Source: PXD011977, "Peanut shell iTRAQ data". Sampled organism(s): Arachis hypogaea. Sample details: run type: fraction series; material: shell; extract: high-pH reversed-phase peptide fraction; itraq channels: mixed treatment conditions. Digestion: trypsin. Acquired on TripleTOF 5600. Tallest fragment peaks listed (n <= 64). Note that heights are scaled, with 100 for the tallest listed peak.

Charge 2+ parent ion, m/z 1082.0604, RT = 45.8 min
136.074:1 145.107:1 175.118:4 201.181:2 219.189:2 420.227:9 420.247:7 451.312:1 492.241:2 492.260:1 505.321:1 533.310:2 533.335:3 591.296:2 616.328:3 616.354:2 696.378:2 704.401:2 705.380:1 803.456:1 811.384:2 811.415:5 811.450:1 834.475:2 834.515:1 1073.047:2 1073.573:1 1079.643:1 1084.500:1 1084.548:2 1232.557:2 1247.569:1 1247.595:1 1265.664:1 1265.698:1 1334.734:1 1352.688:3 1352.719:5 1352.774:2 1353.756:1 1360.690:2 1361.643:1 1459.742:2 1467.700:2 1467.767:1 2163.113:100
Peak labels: immonium Y = 136.074; y1 = 175.118; b1 = 420.247; y4 = 492.241; a2 = 505.321; b3 = 696.378; y6 = 704.401; y7 = 803.456; b4 = 811.415; precursor-H2O++ = 1073.047; b7 = 1084.500; b8 = 1247.569; y11 = 1265.664; y12 = 1352.719; b10 = 1459.742; precursor = 2163.113
Hits:
1. (+304.21)-DIYDSGEYLVLVTTDR - 0.99
Modifications: an iTRAQ 8-plex tag on the N-terminus
Calculated mass: 2162.1050 Da
Precursor mass error: +0.6 ppm
Bond coverage: 10 of 15
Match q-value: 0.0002
Order taken from the database: I2-Y3, G6-E7, L11-V12, T13-D15